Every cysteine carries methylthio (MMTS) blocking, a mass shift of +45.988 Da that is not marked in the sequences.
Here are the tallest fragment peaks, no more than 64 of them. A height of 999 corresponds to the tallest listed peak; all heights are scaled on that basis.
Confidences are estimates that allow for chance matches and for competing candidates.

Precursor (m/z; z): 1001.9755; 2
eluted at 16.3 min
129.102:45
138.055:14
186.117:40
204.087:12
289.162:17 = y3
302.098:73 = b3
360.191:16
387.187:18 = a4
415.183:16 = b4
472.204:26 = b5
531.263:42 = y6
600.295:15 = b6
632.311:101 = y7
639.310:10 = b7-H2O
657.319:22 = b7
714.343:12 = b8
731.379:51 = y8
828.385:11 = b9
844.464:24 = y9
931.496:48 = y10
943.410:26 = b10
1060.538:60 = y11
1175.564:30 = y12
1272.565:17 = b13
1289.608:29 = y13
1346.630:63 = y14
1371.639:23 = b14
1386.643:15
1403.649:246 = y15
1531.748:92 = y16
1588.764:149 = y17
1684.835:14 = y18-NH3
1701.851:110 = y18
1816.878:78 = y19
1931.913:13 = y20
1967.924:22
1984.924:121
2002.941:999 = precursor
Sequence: ADDLGKGGNDESLVTGNAGGR (0.99)
Modified residues: none
Share of listed intensity explained: 90%
Cleavages seen: 16 of 20
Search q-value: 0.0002
Neutral mass: 2001.936 Da
Order not shown by the fragments: G16-A18, G19-R21

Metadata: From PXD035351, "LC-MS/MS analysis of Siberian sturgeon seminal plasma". Origin (species): Acipenser baerii. Enzymatic digestion was performed using trypsin. Spectrometer: Orbitrap Exploris 480.